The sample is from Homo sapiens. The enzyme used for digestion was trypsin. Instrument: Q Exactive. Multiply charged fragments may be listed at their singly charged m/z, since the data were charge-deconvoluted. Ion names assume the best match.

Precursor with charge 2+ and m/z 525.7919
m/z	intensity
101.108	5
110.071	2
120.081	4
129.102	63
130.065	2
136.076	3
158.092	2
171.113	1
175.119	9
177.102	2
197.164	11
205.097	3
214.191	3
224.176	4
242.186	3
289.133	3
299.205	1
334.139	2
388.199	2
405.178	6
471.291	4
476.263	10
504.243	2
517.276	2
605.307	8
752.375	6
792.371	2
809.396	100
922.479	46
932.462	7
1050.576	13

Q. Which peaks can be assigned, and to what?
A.
* 175.119 = y(1)
* 476.263 = y(4)
* 605.307 = y(5)
* 752.375 = y(6)
* 809.396 = y(7)
* 922.479 = y(8)
* 242.186 = b(2)
* 299.205 = b(3)
* 158.092 = y(1)-17
* 289.133 = y(2)-17
* 388.199 = y(3)-17
* 792.371 = y(7)-17
* 224.176 = b(2)-18
* 101.108 = a(1)
* 214.191 = a(2)
* 517.276 = precursor-17(2+)
* 1050.576 = precursor
* 171.113 = int(IG)
* 177.102 = int(GF-28)
* 205.097 = int(GF)
* 334.139 = int(GFE)
* 405.178 = int(GFEA)
* 120.081 = F immonium

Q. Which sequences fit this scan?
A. KIGFEAVMR
Certainty: 0.99

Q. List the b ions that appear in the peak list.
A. b2 and b3.

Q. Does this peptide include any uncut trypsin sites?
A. 1 left uncut: after K1.

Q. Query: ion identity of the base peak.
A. The signal at m/z 809.396 corresponds to y(7), namely the last 7 residues (GFEAVMR), charge 1+.

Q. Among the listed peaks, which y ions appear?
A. y1, y4, y5, y6, y7 and y8.